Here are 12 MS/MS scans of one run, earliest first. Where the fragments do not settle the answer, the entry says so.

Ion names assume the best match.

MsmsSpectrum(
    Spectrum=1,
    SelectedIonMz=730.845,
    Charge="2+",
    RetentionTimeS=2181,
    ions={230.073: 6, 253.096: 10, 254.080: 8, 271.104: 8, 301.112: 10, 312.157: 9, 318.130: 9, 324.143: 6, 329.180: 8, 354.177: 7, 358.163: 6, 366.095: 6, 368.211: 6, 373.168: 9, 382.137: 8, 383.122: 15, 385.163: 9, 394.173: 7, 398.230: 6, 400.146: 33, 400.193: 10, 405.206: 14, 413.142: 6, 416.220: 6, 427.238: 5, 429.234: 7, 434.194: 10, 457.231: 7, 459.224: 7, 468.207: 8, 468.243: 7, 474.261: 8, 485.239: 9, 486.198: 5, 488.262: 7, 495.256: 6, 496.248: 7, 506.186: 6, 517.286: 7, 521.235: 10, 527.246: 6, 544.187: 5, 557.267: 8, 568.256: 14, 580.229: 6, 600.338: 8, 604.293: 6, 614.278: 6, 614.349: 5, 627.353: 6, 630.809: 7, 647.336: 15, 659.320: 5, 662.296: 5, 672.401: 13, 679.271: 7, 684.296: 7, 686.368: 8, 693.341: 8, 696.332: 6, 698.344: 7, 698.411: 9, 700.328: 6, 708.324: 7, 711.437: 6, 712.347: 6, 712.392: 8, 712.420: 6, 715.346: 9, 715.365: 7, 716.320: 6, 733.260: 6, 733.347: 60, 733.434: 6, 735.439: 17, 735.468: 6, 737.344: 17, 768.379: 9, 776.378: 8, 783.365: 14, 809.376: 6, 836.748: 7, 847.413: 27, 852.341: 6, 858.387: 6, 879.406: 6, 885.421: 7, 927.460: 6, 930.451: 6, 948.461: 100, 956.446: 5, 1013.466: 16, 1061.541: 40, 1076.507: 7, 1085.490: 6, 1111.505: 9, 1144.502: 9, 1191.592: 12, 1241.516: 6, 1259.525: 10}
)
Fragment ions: [(405.206, "y3"), (647.336, "y5"), (776.378, "y6"), (847.413, "y7"), (948.461, "y8"), (1061.541, "y9"), (271.104, "b2"), (400.146, "b3"), (614.278, "b5"), (930.451, "y8-H2O"), (253.096, "b2-H2O"), (382.137, "b3-H2O"), (383.122, "b3-NH3")]
Peptide call: (ac)-NNEITAEEITER (80%); or anything else (20%)

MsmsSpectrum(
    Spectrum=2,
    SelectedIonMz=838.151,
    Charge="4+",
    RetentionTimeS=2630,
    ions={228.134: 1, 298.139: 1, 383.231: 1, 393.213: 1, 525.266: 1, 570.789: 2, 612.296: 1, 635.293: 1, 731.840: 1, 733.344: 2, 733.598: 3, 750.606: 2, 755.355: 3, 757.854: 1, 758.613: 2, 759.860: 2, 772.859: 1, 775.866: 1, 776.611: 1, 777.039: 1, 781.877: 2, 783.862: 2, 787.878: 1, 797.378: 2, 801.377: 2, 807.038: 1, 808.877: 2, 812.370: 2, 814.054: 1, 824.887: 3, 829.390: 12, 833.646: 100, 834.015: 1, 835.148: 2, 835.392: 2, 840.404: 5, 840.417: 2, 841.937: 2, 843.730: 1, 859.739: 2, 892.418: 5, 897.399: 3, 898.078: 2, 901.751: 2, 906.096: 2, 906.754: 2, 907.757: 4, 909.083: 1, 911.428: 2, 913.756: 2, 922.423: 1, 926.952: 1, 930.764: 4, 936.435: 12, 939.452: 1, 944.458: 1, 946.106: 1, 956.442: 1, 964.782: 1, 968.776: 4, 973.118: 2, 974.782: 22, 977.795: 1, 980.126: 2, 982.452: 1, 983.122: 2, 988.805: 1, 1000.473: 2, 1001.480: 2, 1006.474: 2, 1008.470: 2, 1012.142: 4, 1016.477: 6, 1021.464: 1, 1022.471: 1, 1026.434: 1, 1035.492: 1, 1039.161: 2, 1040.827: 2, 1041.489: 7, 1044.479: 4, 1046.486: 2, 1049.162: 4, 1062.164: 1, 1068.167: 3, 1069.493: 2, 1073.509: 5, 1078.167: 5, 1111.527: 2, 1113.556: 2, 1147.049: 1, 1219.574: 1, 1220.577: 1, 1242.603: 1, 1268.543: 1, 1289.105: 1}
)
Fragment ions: nothing assigned
Peptide call: unknown

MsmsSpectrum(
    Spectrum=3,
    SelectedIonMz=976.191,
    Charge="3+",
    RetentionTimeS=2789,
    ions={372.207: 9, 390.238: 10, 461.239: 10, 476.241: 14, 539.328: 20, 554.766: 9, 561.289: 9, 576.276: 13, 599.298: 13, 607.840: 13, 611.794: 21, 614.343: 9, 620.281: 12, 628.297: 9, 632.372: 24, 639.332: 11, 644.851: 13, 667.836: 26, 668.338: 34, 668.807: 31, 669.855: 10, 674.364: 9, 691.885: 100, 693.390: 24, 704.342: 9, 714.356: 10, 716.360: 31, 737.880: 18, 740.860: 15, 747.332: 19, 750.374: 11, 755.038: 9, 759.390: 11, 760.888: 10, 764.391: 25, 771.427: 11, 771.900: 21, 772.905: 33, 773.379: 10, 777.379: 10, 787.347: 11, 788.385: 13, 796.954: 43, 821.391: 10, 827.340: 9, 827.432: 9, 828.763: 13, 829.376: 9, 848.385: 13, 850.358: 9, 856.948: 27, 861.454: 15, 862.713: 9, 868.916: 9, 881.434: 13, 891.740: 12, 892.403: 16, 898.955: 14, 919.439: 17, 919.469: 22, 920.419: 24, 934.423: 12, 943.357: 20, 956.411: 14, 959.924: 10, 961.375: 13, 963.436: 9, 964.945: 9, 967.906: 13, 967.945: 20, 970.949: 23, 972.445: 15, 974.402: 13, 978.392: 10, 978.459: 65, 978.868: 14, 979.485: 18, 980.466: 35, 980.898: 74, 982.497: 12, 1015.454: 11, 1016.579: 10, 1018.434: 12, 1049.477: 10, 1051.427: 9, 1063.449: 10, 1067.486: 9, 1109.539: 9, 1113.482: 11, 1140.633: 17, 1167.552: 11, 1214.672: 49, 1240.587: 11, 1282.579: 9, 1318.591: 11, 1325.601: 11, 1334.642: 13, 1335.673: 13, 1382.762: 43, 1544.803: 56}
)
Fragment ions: [(632.372, "y6"), (1016.579, "y10"), (1214.672, "y12"), (607.840, "y12++"), (1382.762, "y14"), (691.885, "y14++"), (796.954, "y16++"), (667.836, "b13++"), (716.360, "b14++"), (1544.803, "b15"), (772.905, "b15++"), (856.948, "b17++"), (764.391, "b15-NH3++"), (668.338, "b13++ isotope")]
Peptide call: APVSTNTHNVEALPLPAPTPSLSPPPPPK (60%); or anything else (40%)

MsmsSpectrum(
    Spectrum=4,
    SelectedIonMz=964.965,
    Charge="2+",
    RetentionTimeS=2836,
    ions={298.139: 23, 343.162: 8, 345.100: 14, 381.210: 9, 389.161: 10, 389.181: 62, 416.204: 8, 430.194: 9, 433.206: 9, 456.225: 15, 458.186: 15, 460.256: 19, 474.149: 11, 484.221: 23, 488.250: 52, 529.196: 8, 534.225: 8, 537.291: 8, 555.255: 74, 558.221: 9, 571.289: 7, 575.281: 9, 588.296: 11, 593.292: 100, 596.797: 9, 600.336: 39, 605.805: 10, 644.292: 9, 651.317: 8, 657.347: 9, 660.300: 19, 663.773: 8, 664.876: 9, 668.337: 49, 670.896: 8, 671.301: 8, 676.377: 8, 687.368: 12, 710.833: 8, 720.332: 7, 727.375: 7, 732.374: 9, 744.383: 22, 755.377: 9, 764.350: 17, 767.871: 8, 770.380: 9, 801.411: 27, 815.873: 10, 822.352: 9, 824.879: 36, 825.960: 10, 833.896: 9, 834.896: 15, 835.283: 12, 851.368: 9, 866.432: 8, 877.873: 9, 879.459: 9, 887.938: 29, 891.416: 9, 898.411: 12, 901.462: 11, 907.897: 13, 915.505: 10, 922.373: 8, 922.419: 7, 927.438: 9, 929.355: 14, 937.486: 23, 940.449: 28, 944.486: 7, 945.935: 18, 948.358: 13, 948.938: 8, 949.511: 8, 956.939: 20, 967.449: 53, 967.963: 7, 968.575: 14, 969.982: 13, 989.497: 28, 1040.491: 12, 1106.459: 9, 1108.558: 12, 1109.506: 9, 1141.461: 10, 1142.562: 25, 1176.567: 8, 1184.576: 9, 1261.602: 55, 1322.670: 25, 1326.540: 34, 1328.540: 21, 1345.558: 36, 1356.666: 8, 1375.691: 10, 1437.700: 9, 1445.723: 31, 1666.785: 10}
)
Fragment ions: [(600.336, "y5"), (687.368, "y6"), (744.383, "y7"), (801.411, "y8"), (989.497, "y10"), (1261.602, "y13"), (1445.723, "y15"), (298.139, "b3"), (484.221, "b4"), (555.255, "b5"), (668.337, "b6"), (755.377, "b7"), (940.449, "b9"), (1356.666, "y14-H2O"), (456.225, "a4"), (727.375, "a7")]
Peptide call: (+26)-EAAWAISNATSGGSPDQIK (90%)

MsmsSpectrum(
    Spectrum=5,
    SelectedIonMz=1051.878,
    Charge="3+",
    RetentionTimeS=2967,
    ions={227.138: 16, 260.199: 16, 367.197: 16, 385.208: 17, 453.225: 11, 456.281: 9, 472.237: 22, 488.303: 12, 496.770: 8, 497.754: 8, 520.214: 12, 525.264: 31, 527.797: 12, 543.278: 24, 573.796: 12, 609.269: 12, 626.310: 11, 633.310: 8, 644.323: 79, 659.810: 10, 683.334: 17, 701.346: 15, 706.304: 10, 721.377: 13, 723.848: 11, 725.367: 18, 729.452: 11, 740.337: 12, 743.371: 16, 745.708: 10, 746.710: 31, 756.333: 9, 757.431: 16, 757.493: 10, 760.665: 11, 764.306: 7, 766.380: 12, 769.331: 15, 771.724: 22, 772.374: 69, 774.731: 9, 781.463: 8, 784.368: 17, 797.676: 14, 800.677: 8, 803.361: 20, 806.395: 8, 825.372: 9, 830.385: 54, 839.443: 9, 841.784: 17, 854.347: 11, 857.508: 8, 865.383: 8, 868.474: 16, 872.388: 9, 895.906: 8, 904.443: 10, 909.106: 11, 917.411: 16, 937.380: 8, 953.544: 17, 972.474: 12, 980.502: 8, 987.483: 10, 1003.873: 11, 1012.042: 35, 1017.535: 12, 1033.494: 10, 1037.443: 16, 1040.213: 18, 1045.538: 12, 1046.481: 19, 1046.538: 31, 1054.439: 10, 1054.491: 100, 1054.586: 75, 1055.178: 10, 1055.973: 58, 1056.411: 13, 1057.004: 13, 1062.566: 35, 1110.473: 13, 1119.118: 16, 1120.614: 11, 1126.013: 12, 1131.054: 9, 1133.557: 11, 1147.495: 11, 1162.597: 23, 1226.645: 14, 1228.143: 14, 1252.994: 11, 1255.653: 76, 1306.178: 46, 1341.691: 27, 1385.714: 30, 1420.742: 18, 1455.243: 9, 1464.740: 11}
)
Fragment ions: [(260.199, "y2"), (781.463, "y7"), (953.544, "y9"), (1054.586, "y10"), (527.797, "y10++"), (1012.042, "y19++"), (1062.566, "y20++"), (1119.118, "y21++"), (1255.653, "y24++"), (1306.178, "y25++"), (1341.691, "y26++"), (1420.742, "y28++"), (227.138, "b2"), (385.208, "b4"), (472.237, "b5"), (543.278, "b6"), (644.323, "b7"), (701.346, "b8"), (830.385, "b9"), (917.411, "b10"), (1455.243, "y29-H2O++"), (367.197, "b4-H2O"), (525.264, "b6-H2O"), (626.310, "b7-H2O"), (683.334, "b8-H2O")]
Peptide call: (+26)-VTSASATGESLTSEQQNGLLVTTASPHSLLK (90%)

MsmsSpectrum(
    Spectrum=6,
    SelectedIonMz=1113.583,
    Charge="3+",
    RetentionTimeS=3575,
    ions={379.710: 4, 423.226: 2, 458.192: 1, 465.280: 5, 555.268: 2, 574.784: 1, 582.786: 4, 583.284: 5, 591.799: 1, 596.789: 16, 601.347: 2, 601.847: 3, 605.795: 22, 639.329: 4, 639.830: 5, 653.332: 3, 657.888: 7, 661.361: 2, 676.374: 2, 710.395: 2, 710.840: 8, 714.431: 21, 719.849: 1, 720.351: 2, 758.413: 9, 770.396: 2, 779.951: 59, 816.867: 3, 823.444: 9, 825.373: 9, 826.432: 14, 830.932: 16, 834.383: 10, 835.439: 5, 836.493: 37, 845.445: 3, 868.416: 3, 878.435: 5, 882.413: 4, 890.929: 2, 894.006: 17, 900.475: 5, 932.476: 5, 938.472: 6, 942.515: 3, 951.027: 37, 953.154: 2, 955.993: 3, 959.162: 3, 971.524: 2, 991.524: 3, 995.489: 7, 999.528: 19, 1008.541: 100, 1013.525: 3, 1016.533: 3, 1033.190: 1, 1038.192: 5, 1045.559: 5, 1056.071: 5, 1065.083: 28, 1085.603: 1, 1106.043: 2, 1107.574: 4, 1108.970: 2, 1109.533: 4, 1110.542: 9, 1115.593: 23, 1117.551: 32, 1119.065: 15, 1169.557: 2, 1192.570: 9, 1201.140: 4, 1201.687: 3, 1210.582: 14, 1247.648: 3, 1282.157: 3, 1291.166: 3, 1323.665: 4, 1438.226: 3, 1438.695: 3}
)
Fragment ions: nothing assigned
Peptide call: unidentified

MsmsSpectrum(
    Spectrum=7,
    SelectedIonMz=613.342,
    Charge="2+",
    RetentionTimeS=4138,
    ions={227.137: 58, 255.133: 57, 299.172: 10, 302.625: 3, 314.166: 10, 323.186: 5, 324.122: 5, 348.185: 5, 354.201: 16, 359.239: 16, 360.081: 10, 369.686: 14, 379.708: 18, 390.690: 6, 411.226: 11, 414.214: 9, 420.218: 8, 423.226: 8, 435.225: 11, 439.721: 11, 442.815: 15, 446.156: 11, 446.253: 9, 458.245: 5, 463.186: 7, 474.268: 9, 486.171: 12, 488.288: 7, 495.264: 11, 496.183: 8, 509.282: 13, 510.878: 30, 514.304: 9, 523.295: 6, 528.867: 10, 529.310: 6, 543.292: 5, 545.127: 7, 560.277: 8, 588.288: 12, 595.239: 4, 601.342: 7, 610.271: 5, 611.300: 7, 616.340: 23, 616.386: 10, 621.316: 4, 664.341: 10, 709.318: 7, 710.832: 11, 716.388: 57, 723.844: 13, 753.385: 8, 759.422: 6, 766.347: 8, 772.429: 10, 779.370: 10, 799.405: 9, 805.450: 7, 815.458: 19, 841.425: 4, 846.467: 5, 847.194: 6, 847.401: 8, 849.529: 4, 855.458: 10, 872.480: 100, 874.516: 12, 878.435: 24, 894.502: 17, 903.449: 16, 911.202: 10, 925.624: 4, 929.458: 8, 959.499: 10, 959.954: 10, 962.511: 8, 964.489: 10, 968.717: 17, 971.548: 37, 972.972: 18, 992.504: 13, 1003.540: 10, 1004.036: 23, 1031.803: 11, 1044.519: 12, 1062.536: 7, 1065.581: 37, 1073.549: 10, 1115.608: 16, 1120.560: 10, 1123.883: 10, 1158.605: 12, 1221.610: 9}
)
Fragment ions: [(359.239, "y3"), (474.268, "y4"), (716.388, "y6"), (815.458, "y7"), (872.480, "y8"), (971.548, "y9"), (255.133, "b2"), (354.201, "b3"), (411.226, "b4"), (855.458, "y8-NH3"), (227.137, "a2")]
Peptide call: (+26)-DLVGVLEDAIR (85%); or anything else (15%)

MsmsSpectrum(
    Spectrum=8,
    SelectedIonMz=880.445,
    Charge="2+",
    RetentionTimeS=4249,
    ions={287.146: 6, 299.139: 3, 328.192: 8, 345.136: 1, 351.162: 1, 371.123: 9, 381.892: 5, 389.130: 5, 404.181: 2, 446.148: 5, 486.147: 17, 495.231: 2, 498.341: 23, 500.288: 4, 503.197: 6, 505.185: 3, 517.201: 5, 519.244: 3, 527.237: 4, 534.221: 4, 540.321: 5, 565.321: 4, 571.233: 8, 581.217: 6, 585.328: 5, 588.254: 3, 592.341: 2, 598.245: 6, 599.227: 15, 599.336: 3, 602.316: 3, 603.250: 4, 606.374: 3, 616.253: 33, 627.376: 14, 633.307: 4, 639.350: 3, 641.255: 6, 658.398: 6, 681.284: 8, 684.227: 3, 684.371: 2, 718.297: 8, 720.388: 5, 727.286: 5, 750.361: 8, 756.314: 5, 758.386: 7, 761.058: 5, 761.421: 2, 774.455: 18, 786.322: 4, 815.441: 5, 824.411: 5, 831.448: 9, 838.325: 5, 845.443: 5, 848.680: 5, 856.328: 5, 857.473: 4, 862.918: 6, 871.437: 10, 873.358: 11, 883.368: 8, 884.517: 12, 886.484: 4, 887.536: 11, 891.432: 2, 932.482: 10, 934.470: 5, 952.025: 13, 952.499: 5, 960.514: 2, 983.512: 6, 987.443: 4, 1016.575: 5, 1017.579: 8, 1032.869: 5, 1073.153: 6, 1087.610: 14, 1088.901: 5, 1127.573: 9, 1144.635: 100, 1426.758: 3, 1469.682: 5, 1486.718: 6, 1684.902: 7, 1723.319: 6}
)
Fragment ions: [(498.341, "y4"), (627.376, "y5"), (774.455, "y6"), (887.536, "y7"), (1016.575, "y8"), (1087.610, "y9"), (1144.635, "y10"), (389.130, "b4"), (616.253, "b6"), (873.358, "b9"), (500.288, "y8-NH3++"), (371.123, "b4-H2O"), (486.147, "b5-NH3"), (598.245, "b6-H2O"), (599.227, "b6-NH3"), (727.286, "b8-NH3"), (856.328, "b9-NH3"), (871.437, "p-H2O++"), (519.244, "EIFE internal")]
Peptide call: N(deam)GTDNIGAEIFEPLIR (75%); or anything else (25%)

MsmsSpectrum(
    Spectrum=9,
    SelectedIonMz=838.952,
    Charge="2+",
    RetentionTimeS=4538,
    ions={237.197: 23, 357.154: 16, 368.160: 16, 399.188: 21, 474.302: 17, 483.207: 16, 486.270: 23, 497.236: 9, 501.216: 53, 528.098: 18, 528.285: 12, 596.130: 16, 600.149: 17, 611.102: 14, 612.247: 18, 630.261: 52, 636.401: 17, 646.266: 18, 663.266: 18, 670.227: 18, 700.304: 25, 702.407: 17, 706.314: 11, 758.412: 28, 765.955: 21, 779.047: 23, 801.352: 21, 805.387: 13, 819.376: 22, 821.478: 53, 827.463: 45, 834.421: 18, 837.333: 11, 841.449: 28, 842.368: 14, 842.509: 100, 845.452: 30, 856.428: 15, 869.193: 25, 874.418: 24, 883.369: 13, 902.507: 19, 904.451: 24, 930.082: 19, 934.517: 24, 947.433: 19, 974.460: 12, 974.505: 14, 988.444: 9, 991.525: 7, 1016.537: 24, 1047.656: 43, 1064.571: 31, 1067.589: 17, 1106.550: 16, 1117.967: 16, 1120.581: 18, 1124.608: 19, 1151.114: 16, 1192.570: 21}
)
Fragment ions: [(821.478, "y7"), (1047.656, "y9"), (501.216, "b4"), (630.261, "b5"), (856.428, "b7"), (483.207, "b4-H2O"), (612.247, "b5-H2O")]
Peptide call: (ac)-LEDTELIYGILIDK (40%); or anything else (60%)

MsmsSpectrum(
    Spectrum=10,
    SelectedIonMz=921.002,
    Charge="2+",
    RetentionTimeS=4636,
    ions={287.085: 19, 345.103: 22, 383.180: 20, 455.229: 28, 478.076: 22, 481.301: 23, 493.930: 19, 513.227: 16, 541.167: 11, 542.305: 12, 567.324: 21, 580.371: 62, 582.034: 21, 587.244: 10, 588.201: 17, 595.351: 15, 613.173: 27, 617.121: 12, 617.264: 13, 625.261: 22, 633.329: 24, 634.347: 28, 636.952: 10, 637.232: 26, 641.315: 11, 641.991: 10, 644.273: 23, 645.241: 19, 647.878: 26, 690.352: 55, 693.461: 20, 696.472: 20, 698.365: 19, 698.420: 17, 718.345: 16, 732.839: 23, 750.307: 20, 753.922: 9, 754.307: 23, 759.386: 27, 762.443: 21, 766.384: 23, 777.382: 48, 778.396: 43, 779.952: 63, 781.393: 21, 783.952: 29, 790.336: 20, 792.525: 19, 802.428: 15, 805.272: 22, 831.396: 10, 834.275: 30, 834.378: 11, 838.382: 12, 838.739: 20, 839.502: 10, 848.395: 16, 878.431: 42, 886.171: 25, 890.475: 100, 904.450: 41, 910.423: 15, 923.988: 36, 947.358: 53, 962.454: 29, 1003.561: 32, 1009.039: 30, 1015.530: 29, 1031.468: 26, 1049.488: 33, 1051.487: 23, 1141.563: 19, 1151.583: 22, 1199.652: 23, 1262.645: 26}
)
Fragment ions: [(962.454, "y8"), (1049.488, "y9"), (481.301, "b4"), (580.371, "b5"), (693.461, "b6"), (792.525, "b7"), (1031.468, "y9-H2O")]
Peptide call: (+26)-LLLDVLVSQQSEDSLR (40%); or anything else (60%)

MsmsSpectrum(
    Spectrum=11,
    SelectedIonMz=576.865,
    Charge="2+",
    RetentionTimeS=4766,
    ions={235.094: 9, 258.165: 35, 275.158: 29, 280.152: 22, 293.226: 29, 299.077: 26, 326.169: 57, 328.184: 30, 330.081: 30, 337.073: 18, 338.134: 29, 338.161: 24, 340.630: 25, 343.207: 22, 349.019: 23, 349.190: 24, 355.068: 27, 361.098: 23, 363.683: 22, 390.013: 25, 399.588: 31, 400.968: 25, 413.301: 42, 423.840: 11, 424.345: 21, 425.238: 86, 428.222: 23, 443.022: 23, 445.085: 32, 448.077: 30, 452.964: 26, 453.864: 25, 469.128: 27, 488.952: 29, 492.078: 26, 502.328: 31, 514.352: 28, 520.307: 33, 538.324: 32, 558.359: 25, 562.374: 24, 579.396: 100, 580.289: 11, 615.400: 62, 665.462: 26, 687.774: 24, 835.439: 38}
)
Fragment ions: [(502.328, "y4"), (615.400, "y5"), (326.169, "b3"), (425.238, "b4"), (538.324, "b5"), (520.307, "b5-H2O"), (328.184, "DVL internal")]
Peptide call: (+26)-IADVLLLLEK (40%); or anything else (60%)

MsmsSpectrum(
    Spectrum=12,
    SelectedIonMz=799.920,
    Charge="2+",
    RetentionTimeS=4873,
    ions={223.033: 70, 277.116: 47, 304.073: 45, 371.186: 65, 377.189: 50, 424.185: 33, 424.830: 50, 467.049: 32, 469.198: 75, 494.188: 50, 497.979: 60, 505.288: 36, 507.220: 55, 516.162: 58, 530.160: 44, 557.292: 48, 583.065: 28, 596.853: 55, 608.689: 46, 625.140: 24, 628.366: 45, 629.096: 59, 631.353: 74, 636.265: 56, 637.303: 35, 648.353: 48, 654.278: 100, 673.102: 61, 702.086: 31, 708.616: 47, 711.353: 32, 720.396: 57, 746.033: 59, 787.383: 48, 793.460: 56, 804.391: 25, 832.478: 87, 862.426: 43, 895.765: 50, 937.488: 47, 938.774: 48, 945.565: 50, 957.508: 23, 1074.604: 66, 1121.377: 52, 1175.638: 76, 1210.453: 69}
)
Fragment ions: [(648.353, "y6"), (832.478, "y8"), (945.565, "y9"), (1074.604, "y10"), (1175.638, "y11"), (277.116, "b2"), (424.185, "b3"), (654.278, "b5"), (507.220, "b4-H2O"), (636.265, "b5-H2O"), (862.426, "b7-H2O")]
Peptide call: (ac)-SFFTEIIASVSDIK (40%); or anything else (60%)

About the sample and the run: The sample material stems from Arabidopsis thaliana. Sample conditions: extract: IgG bead affinity purification, in-gel tryptic digest. Digestion enzyme: trypsin. Measured on maXis.